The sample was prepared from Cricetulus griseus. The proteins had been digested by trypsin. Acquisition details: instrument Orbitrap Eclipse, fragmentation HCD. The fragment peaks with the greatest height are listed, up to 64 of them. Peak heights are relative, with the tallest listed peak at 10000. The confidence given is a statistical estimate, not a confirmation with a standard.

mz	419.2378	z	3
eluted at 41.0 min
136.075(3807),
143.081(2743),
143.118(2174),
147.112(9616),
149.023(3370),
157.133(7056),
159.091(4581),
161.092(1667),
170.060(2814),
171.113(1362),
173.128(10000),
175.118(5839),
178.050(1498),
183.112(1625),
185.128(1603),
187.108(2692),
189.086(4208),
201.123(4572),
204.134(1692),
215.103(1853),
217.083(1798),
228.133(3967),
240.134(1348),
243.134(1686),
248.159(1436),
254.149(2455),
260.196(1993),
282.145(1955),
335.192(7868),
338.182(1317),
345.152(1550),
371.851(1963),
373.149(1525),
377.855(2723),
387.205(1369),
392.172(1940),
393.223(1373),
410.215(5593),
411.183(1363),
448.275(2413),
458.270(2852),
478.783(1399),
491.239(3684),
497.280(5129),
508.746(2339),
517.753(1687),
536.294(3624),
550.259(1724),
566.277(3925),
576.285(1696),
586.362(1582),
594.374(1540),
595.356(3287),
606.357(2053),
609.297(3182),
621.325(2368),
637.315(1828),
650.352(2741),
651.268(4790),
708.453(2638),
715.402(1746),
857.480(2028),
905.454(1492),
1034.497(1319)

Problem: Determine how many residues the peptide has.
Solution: 12 amino acid residues.

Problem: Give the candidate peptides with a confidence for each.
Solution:
- AIDVAAEKPSVR (prob. 0.99)

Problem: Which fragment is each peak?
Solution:
a(2): 157.133
y(1): 175.118
b(2): 185.128
b(3)-H2O: 282.145
y(4): 458.270
y(9) 2+: 478.783
y(10) 2+: 536.294
y(5): 586.362
y(6): 715.402
y(8): 857.480

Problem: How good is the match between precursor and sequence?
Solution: The theoretical value, m/z 419.2383, yields a relative error of -1.3 ppm.